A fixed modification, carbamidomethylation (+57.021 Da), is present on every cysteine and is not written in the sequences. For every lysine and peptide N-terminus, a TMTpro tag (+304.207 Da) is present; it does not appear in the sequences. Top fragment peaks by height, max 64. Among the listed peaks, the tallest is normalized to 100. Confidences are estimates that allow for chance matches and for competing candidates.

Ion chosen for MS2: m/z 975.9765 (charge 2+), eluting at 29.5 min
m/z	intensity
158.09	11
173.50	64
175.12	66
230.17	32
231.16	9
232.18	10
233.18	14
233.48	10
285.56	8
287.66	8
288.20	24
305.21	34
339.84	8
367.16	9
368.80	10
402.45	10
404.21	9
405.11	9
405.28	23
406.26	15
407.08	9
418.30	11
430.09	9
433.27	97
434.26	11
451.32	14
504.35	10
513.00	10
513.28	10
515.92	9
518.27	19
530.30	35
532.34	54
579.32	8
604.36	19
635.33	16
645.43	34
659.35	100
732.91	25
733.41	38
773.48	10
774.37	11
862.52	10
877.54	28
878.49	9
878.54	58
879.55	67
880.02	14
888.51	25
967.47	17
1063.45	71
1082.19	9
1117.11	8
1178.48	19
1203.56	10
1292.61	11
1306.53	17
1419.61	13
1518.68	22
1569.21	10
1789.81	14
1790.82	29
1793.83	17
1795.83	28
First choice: QVIQDCEDENIQR (0.98)
Monoisotopic mass: 1949.9437 Da; Mass error: -2.7 ppm; Intensity explained: 48%; Protein match: Integrin alpha-1 (Itga1, P18614); Residues: 292-304; Order not shown by the fragments: C6-E7, N10-Q12
Peaks accounted for: 158.09: y1-NH3, 175.12: y1, 305.21: whole tag, 405.11: internal DCE, 405.28: a1, 433.27: b1, 504.35: a2, 513.28: y4-NH3, 530.30: y4, 532.34: b2, 645.43: b3, 659.35: y5, 773.48: b4, 774.37: y6, 888.51: b5, 967.47: parent-NH3 2+, 1063.45: y8, 1178.48: y9, 1292.61: b8, 1306.53: y10, 1419.61: y11, 1518.68: y12

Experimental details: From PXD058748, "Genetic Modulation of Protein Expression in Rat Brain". The sample was prepared from Rattus norvegicus. Experimental condition: material: whole brain. Enzyme used for proteolysis: trypsin. Instrument = Orbitrap Fusion; fragmentation = HCD.